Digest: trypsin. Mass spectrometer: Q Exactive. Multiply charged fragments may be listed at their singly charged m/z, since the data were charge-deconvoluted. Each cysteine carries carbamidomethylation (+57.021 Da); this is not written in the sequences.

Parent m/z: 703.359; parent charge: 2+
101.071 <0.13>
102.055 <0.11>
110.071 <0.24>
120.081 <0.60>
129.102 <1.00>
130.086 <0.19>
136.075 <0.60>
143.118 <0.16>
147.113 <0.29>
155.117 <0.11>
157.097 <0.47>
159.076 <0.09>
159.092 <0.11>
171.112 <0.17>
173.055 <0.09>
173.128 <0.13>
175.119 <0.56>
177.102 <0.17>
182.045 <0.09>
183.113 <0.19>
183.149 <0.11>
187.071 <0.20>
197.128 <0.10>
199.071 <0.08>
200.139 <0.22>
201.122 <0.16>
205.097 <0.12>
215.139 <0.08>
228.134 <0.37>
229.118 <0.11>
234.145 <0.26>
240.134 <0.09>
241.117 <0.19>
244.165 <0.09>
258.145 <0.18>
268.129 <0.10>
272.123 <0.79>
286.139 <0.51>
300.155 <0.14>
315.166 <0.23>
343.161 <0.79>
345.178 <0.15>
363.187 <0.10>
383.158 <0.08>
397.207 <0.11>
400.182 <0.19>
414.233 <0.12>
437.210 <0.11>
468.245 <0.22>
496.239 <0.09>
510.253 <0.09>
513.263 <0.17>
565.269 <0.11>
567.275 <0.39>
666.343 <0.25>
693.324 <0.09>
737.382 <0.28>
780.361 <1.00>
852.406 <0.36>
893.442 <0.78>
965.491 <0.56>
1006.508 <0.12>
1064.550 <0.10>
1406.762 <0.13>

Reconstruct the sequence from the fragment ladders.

The precursor at m/z 703.359, charge 2+, has a neutral mass of 1404.703 Da.

y fragments, read from the C-terminus, starting with one water and one proton (19.018):
y1 175.119: +156.101 = R
y3 437.210: +262.091 = a gap consistent with D + F, or M + M
y4 565.269: +128.059 = Q
y5 693.324: +128.055 = Q
y6 780.361: +87.037 = S
y7 893.442: +113.081 = L/I
Subtract the last y ion from the whole peptide (MH+): 512.27 = a gap of unknown composition

b series, read from the N-terminus, beginning at a proton (1.007):
b2 173.055: +172.048 = a gap consistent with D + G
b3 286.139: +113.084 = L/I
b4 400.182: +114.043 = N
b5 513.263: +113.081 = L/I

What the steps support is <172.048>LNLLSQQ<262.091>R; they leave the rest open. Read L as L or I.

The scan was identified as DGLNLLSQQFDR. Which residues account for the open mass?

172.048: DG, 172.048 by calculation
262.091: FD, 262.095 by calculation
Calculated mass 1404.700 Da; observed 1404.703 Da.

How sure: confident, 99%
Explained peaks:
y1	175.12
y3	437.21
y4	565.27
y5	693.32
y6	780.36
y7	893.44
b2	173.06
b3	286.14
b4	400.18
b5	513.26
b3-H2O	268.13
b4-NH3	383.16
b5-NH3	496.24
a3	258.15
imm Q	101.07
imm F	120.08